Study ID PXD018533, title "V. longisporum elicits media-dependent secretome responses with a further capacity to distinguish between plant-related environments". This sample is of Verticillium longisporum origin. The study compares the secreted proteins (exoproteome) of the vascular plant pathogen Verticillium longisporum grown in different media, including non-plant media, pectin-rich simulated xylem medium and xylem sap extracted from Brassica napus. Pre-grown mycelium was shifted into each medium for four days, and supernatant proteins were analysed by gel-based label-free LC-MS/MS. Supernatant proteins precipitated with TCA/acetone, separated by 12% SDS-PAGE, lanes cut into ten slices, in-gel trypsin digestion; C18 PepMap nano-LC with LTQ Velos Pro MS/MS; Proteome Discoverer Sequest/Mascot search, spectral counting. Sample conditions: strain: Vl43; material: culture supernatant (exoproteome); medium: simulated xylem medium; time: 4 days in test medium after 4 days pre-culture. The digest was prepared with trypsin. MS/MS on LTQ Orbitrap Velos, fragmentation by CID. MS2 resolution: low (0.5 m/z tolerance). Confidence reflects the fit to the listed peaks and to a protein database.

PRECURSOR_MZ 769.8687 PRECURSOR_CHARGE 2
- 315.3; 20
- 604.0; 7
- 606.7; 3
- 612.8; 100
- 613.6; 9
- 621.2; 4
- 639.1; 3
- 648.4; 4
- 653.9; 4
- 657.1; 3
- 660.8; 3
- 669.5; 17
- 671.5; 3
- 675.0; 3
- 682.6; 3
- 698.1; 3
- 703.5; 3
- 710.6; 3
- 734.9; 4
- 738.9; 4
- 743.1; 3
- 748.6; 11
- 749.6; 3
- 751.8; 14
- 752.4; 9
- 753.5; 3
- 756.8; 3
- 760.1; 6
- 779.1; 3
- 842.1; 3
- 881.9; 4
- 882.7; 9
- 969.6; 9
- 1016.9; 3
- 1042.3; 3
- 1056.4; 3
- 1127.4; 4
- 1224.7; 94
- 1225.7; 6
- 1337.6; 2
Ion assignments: 882.7 is y7, 969.6 is y8 +S, 1224.7 is y11 +PGT, 612.8 is y11^2, 669.5 is y12^2 +L, 315.3 is b3 +NSL, 604.0 is y11-H2O^2, 1225.7 is y11+i
Interpretation: NSLPGTSPSWM(ox)AFK [90%]
Modified residues: oxidation on M11
Share of listed intensity explained: 66%
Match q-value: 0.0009
Measured neutral mass: 1537.723 Da
Order not fixed by the main ion series: N1-S2, P4-T6, P8-K14